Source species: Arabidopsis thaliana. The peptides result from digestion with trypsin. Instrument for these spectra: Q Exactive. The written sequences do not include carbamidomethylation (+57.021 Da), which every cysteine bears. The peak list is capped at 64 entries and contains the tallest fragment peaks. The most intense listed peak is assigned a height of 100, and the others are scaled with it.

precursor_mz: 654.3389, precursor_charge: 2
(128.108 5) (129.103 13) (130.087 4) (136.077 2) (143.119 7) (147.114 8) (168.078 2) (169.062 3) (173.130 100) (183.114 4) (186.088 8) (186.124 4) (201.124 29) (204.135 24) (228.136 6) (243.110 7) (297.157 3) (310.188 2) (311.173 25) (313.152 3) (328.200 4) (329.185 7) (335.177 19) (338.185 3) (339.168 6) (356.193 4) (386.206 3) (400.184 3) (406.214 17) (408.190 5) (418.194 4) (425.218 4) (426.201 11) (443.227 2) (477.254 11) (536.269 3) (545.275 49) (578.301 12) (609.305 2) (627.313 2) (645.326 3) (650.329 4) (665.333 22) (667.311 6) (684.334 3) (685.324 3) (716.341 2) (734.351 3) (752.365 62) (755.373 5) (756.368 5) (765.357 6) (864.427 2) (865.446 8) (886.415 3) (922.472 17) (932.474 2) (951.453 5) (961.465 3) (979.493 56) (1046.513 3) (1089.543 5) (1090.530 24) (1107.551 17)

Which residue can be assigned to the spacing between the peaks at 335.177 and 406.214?
For a gap of 71.037, the match is alanine (A), with residue mass 71.037.

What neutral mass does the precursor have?
1306.663 Da, which is the difference m/z − 1.00728 multiplied by 2.

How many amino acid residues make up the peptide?
It has 14 residues.

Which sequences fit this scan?
1. TVQGGISSTAAMGK - 99%

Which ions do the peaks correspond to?
y1 = 147.114 | y2 = 204.135 | y3 = 335.177 | y4 = 406.214 | y5 = 477.254 | y6 = 578.301 | y7 = 665.333 | y8 = 752.365 | y9 = 865.446 | y10 = 922.472 | y11 = 979.493 | y12 = 1107.551 | b2 = 201.124 | b3 = 329.185 | b4 = 386.206 | b5 = 443.227 | y1-18 = 129.103 | y1-17 = 130.087 | y2-18 = 186.124 | y8-18 = 734.351 | y12-18 = 1089.543 | y12-17 = 1090.530 | y12-18^2 = 545.275 | b2-18 = 183.114 | b3-18 = 311.173 | b5-18 = 425.218 | b5-17 = 426.201 | a2 = 173.130 | int(QG) = 186.088 | int(VQ) = 228.136 | int(QGG) = 243.110 | int(QGGI) = 356.193

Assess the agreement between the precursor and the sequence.
From the calculated m/z, 654.3348, an error of +6.2 ppm follows.